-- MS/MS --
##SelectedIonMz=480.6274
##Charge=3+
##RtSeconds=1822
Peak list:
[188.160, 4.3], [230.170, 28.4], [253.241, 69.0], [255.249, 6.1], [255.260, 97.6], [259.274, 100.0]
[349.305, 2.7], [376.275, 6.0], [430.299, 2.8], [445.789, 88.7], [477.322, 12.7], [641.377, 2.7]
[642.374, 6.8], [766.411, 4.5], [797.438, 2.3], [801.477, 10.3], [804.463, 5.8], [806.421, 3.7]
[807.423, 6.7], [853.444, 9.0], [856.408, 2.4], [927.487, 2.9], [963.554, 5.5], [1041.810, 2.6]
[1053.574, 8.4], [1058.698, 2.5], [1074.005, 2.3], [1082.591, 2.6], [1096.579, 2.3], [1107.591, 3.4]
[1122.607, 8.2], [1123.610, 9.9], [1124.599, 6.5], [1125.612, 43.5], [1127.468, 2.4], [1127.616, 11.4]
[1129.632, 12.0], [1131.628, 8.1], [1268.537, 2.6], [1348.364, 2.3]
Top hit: [TMT6plex]-K[TMT6plex]SSSDTK[TMT6plex]
Confidence: probable, 90%
Modifications: a TMT 6/10/11-plex tag on the N-terminus, a TMT 6/10/11-plex tag on K1 and a TMT 6/10/11-plex tag on K7; Molecular formula: C53[13C]12H113N12[15N]3O20; Monoisotopic mass: 1438.8600 Da; Error: +0.3 ppm; Matched intensity: 11%; Precursor neutral mass: 1438.860 Da
Fragment annotation: 230.170 intact tag, 376.275 y1, 477.322 y2, 766.411 y5, 853.444 y6, 963.554 b5

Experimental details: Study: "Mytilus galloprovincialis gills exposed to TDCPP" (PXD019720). The sample material stems from Mytilus galloprovincialis. Conditions of this sample: run type: fraction series; material: gills; mixed conditions: control, solvent control (acetone) and TDCPP 10 µg/L at 7 and 28 days; extract: high pH reversed-phase peptide fraction; fraction: fraction 5. Proteolysis was carried out with trypsin. Which instrument? LTQ Orbitrap Elite.